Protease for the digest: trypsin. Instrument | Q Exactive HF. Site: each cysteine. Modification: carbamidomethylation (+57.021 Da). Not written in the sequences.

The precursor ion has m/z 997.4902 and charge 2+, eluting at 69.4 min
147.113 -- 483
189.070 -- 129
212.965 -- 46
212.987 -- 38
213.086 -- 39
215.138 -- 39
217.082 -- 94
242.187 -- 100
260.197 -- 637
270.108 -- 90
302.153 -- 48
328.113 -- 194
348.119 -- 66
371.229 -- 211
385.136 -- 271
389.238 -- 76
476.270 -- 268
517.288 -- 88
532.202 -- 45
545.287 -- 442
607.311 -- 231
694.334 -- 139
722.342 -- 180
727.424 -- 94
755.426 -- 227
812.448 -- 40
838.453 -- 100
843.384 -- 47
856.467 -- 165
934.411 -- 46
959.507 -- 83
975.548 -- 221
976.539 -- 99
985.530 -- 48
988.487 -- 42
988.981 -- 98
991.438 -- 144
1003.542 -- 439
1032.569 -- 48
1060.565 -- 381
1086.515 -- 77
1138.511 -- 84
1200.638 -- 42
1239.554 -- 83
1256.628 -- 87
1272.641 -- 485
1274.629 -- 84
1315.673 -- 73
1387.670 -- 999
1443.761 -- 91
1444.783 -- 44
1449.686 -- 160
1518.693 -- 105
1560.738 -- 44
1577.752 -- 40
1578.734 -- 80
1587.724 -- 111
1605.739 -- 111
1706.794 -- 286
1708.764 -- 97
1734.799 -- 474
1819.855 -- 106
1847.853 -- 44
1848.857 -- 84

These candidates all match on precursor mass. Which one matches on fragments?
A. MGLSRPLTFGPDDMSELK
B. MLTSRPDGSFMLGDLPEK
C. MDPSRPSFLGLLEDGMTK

A, which is MGLSRPLTFGPDDMSELK.

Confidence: 0.99
Ions assigned:
147.113  y1
189.070  b2
213.086  internal PD
215.138  internal LT
217.082  internal SE
242.187  y2-18
260.197  y2
270.108  internal GPD
302.153  b3
328.113  internal PDD
371.229  y3-18
385.136  internal GPDD
389.238  y3
476.270  y4
517.288  a5
545.287  b5
607.311  y5
694.334  b13^2
722.342  y6
727.424  a7
755.426  b7
838.453  b8-18
856.467  b8
934.411  y8
975.548  a9
985.530  b9-18
988.487  precursor-18^2
988.981  precursor-17^2
991.438  y9
1003.542  b9
1032.569  a10
1060.565  b10
1138.511  y10
1239.554  y11
1272.641  b12
1387.670  b13
1449.686  y13
1518.693  b14
1577.752  a15
1587.724  b15-18
1605.739  b15
1706.794  a16
1734.799  b16
1847.853  b17
1848.857  b17 iso1